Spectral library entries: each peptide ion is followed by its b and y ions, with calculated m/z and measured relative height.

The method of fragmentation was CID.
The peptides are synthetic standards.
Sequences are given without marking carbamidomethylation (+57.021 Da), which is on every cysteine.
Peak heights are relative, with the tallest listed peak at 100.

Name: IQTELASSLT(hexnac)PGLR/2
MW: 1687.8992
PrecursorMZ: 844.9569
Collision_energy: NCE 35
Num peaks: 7
442.277 24 y4
656.361 4 b6
743.393 100 b7
830.425 4 b8
943.509 7 b9
1033.552 1 y8
1247.637 2 b10

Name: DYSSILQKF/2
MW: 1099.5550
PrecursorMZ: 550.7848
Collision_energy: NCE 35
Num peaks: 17
166.086 15 y1
279.098 44 b2
294.181 47 y2
366.130 20 b3
411.740 6 y7(2+)
422.240 27 y3
453.162 6 b4
468.245 51 b8(2+)
493.271 3 y8(2+)
535.324 58 y4
566.246 25 b5
648.408 13 y5
679.330 32 b6
735.440 36 y6
807.388 51 b7
822.472 100 y7
935.483 63 b8

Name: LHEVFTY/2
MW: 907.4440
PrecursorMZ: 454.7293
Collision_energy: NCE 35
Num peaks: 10
182.081 54 y1
251.150 8 b2
283.129 31 y2
364.192 7 b6(2+)
380.193 2 b3
430.197 9 y3
479.261 12 b4
626.330 35 b5
658.308 1 y5
727.377 100 b6

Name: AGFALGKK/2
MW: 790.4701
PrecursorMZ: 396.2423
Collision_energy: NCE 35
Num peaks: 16
129.066 8 b2
147.113 8 y1
258.679 1 y5(2+)
275.208 2 y2
276.134 22 b3
323.190 3 b7(2+)
332.229 100 y3
347.171 18 b4
360.724 61 y7(2+)
445.313 46 y4
460.255 11 b5
516.350 56 y5
517.277 18 b6
645.372 6 b7
663.419 28 y6
720.440 9 y7

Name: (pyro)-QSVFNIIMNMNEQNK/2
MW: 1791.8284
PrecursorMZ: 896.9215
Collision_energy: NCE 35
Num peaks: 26
261.156 2 y2
389.214 4 y3
445.208 5 b4
518.257 5 y4
559.251 13 b5
561.258 1 y9(2+)
632.300 18 y5
672.335 100 b6
674.821 4 y11(2+)
748.355 14 y12(2+)
763.340 12 y6
785.419 49 b7
797.889 3 y13(2+)
841.405 2 y14(2+)
877.383 43 y7
916.460 14 b8
1008.424 59 y8
1030.503 2 b9
1121.508 60 y9
1161.543 21 b10
1234.592 7 y10
1275.586 2 b11
1348.635 5 y11
1404.629 7 b12
1532.687 2 b13
1646.730 3 b14

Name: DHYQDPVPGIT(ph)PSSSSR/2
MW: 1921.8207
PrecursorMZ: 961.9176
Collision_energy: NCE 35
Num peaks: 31
349.183 3 y3
416.156 11 b3
436.215 1 y4
505.222 2 b9(2+)
523.247 4 y5
534.740 2 y10(2+)
544.215 15 b4
561.764 7 b10(2+)
584.274 3 y11(2+)
620.300 50 y6
652.271 2 b11(2+)
659.242 59 b5
700.798 2 b12(2+)
744.314 2 b13(2+)
754.343 3 y14(2+)
756.295 8 b6
787.830 4 b14(2+)
801.314 8 y7
855.363 94 b7
904.404 18 y16(2+)
914.398 2 y8
952.416 18 b8
971.419 8 y9
1009.437 2 b9
1068.472 100 y10
1122.521 19 b10
1167.541 7 y11
1264.593 49 y12
1303.535 4 b11
1379.620 8 y13
1670.742 3 y15

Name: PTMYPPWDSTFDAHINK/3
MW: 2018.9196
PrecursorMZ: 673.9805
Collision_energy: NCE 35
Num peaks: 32
199.108 2 b2
256.153 3 y4(2+)
261.156 8 y2
330.148 6 b3
349.185 1 y6(2+)
374.240 4 y3
422.719 4 y7(2+)
473.243 4 y8(2+)
493.212 16 b4
511.299 6 y4
516.759 8 y9(2+)
574.273 8 y10(2+)
582.336 8 y5
590.264 9 b5
687.317 6 b6
697.363 9 y6
715.839 9 y12(2+)
764.365 100 y13(2+)
823.851 3 b14(2+)
844.431 12 y7
845.897 29 y14(2+)
873.396 5 b7
880.393 18 b15(2+)
911.417 23 y15(2+)
937.414 4 b16(2+)
945.479 10 y8
961.941 16 y16(2+)
988.423 5 b8
1032.511 6 y9
1147.538 4 y10
1176.503 2 b10
1430.670 3 y12